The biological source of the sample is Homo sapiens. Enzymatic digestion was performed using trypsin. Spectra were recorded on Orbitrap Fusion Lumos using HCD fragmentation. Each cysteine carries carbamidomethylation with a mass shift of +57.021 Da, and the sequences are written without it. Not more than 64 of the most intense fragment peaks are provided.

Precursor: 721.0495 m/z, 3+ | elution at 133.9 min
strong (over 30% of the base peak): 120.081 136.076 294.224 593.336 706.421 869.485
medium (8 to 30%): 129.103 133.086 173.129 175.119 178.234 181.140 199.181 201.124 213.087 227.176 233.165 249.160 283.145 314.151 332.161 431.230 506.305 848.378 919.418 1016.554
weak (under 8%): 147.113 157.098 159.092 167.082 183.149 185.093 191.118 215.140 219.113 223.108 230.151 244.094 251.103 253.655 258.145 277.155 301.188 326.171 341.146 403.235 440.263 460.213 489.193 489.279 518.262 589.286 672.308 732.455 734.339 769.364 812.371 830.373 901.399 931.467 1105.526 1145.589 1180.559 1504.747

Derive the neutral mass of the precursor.
2160.127 Da; that is (m/z − 1.00728) times 3.

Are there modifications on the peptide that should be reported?
Yes, report a heavy SILAC label on R19.

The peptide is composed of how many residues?
19 amino acid residues.

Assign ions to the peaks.
120.081 (F immonium); 136.076 (Y immonium); 157.098 (internal PS-CO); 167.082 (internal PS-H2O); 173.129 (internal LS-CO); 181.140 (y1); 185.093 (internal PS); 191.118 (internal AF-CO); 199.181 (a2); 201.124 (internal LS); 213.087 (internal PD); 219.113 (internal AF); 227.176 (b2); 244.094 (internal EN); 249.160 (internal YL-CO); 253.655 (y4++); 277.155 (internal YL); 294.224 (y2); 314.151 (internal PSF-H2O); 326.171 (internal PDI); 332.161 (internal PSF); 431.230 (internal PSFV); 489.279 (y4-NH3); 506.305 (y4); 518.262 (internal PSFVS); 593.336 (y5); 706.421 (y6); 869.485 (y7); 1016.554 (y8); 1145.589 (b11); 1504.747 (y13)

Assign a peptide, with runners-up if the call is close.
1. LLPSFVSSENAFYLSPDIR[Label:13C(6)] [99%]

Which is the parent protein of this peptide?
Collagen alpha-3(VI) chain (COL6A3, P12111), residues 2815 to 2833.

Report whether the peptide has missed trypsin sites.
No missed cleavages.